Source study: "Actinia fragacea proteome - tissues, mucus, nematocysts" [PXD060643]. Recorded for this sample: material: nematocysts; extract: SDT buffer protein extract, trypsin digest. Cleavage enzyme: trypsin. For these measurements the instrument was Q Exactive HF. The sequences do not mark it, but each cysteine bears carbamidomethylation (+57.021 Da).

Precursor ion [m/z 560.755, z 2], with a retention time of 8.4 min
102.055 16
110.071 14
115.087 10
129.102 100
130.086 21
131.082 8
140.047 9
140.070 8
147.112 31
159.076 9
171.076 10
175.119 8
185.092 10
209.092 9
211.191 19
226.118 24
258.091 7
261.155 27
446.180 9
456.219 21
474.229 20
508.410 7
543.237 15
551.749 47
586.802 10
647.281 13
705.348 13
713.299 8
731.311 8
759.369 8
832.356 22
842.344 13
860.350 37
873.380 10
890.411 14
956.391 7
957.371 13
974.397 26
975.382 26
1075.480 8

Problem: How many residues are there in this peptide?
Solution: 9 residues in total.

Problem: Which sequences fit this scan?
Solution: {"ETSRPCENK": "99%"}

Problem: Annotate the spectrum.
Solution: 102.055 = a1+ | 129.102 = y1-H2O+ | 130.086 = y1-NH3+ | 147.112 = y1+ | 258.091 = int PC | 261.155 = y2+ | 456.219 = b4-H2O+ | 474.229 = b4+ | 543.237 = int RPCE | 551.749 = prec-H2O++ | 647.281 = y5+ | 713.299 = b6-H2O+ | 731.311 = b6+ | 832.356 = a7+ | 842.344 = b7-H2O+ | 860.350 = b7+ | 873.380 = y7-NH3+ | 890.411 = y7+ | 956.391 = b8-H2O+ | 957.371 = b8-NH3+ | 974.397 = b8+

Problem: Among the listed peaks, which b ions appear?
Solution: b4, b6, b7 and b8.